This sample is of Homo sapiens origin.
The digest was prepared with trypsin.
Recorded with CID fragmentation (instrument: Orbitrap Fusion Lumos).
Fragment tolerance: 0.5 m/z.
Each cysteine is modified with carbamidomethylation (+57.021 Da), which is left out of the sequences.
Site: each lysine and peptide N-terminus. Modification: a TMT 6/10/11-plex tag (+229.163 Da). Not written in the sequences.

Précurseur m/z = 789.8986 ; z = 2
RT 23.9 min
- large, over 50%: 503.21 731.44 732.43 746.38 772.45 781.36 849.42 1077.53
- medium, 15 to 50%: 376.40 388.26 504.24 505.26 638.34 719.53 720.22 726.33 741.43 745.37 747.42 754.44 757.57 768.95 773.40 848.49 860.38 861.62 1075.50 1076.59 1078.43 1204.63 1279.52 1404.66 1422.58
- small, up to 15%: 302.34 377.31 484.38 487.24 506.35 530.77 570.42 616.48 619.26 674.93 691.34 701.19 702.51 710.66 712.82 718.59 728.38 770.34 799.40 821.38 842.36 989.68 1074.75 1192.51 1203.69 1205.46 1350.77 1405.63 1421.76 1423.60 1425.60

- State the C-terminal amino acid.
  K, that is, lysine.

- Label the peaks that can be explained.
  y1 = 376.40, y4 = 731.44, y5 = 860.38, y6 = 989.68, y7 = 1076.59, b2 = 388.26, b3 = 503.21, b5 = 719.53, b6 = 848.49, b9 = 1203.69, y3-H2O = 616.48, parent-H2O 2+ = 781.36, y1 M+1 = 377.31, b3 M+1 = 504.24

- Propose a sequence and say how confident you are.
  ASDSEEPEEK [firm, 99%]

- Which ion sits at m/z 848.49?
  Peak at m/z 848.49, assigned b6: the first 6 residues (ASDSEE), charge 1+.